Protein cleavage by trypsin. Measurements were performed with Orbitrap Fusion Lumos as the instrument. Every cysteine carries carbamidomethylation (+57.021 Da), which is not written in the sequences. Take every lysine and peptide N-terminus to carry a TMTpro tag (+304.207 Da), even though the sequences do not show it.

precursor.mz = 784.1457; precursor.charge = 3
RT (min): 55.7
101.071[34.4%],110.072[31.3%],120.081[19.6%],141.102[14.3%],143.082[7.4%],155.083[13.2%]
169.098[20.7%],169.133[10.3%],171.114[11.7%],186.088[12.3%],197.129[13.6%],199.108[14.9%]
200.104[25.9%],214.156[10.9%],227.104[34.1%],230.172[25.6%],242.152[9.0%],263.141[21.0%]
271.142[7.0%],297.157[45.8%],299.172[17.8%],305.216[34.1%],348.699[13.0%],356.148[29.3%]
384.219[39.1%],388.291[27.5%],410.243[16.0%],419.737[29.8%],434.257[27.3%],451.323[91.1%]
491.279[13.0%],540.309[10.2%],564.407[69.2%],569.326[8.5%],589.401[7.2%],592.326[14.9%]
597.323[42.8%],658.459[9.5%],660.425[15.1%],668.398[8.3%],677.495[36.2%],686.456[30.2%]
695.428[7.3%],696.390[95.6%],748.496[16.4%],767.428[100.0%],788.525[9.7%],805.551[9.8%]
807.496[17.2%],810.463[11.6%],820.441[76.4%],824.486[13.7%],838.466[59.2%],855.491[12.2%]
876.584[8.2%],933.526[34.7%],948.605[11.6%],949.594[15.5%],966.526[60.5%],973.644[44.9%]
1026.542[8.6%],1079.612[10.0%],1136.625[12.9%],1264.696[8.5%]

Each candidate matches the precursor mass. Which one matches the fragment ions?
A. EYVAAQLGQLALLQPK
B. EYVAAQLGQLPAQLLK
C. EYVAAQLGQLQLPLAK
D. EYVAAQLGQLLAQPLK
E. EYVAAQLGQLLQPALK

Answer: B, EYVAAQLGQLPAQLLK. Matched fragment ions of the b and y series: 11 for A, 15 for B, 11 for C, 12 for D and 12 for E.

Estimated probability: 0.90
Fragment assignments:
101.071 imm Q
141.102 PA-CO internal
143.082 AA internal
169.098 PA internal
171.114 VA internal
186.088 GQ internal
200.104 AQ internal
214.156 QL-CO internal
242.152 QL internal
263.141 YV internal
271.142 AAQ internal
297.157 PAQ internal
299.172 QLG internal
305.216 tag ion
410.243 QLPA internal
434.257 b1
451.323 y1
564.407 y2
569.326 a2
597.323 b2
668.398 a3
677.495 y3
696.390 b3
767.428 b4
788.525 y4-NH3
805.551 y4
838.466 b5
876.584 y5
966.526 b6
973.644 y6
1079.612 b7
1136.625 b8
1264.696 b9